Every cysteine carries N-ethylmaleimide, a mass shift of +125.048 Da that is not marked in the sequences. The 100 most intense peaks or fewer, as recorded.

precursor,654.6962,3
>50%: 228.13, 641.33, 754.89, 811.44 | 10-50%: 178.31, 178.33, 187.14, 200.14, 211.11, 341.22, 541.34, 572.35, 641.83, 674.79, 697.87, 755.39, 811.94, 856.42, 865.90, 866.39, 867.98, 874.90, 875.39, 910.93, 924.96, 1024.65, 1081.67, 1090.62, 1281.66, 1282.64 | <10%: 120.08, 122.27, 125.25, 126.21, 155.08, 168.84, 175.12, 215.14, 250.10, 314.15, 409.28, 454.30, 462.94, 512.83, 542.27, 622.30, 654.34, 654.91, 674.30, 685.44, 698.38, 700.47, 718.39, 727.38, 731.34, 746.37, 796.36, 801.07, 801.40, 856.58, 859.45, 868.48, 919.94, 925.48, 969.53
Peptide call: INIINLPTNLESQVTHR
Match confidence: confident
Modified residues: none | Formula: C85H144N26O27 | Matched intensity: 57% | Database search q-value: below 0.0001 | Observed mass: 1961.067 Da | Termini: one end was not made by the enzyme | Order not fixed by the main ion series: I1-N2, P7-T8, S12-H16
Ion assignments:
y1 175.12
a2 200.14
b2-17 211.11
b2 228.13
b3 341.22
b4 454.30
y9^2+ 542.27
y11^2+ 641.33
y11^2+ isotope 641.83
y12^2+ 697.87
y12^2+ isotope 698.38
y6 727.38
y13-17^2+ 746.37
y13^2+ 754.89
y13^2+ isotope 755.39
y14^2+ 811.44
y14^2+ isotope 811.94
y7 856.42
y15^2+ 867.98
y15^2+ isotope 868.48
y8 969.53
y11 1281.66

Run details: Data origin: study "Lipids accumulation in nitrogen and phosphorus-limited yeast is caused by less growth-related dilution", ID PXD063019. Organisms in this study: Yarrowia lipolytica and Rhodotorula toruloides. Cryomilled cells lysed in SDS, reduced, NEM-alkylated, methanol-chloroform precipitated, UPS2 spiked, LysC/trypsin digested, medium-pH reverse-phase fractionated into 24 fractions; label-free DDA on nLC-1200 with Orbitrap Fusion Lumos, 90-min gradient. The sample: strain: IFO0880; material: cells; method: label-free data-dependent acquisition, Orbitrap Fusion Lumos. The enzyme used for digestion was trypsin. Fragmentation: HCD.